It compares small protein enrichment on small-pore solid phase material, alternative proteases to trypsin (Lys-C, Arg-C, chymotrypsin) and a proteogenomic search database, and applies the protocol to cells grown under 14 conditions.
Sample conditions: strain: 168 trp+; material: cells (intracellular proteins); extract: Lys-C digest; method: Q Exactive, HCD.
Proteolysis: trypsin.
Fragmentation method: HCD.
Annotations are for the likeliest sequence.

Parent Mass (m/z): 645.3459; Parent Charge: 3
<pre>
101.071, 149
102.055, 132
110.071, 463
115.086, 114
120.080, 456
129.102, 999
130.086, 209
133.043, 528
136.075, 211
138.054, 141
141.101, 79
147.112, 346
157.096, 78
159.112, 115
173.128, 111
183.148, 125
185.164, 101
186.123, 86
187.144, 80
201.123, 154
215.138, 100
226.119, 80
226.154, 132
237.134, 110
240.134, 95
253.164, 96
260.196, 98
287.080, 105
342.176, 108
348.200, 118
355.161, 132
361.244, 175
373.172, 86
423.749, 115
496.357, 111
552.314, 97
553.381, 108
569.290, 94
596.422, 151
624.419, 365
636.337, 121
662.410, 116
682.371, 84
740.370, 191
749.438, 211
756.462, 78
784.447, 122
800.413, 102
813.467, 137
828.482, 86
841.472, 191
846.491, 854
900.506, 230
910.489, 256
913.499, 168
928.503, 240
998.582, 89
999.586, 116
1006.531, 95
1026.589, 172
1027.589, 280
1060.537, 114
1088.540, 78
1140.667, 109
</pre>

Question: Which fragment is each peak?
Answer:
147.112 y1 +K
260.196 y2 +L
361.244 y3 +T
662.410 y6 +STI
749.438 y7 +S
846.491 y8 +P
423.749 y8++
1006.531 y9 +C[+57.0215]
496.357 b4
553.381 b5 +G
624.419 b6 +A
784.447 b7 +C[+57.0215]
841.472 b8 +G
928.503 b9 +S
1088.540 b10 +C[+57.0215]
129.102 y1-H2O
130.086 y1-NH3
828.482 y8-H2O
253.164 b2-NH3
910.489 b9-H2O
596.422 a6
900.506 a9
1060.537 a10
373.172 PSST internal
133.043 C(cam) immonium

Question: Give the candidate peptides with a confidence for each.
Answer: LRLLGAC[+57.0215]GSC[+57.0215]PSSTITLK
Assignment confidence: 0.99
Not ruled out: none

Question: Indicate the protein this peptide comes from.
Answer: Putative nitrogen fixation protein YutI (yutI, O32119), residues 73 to 90 (shared; other genes: 1).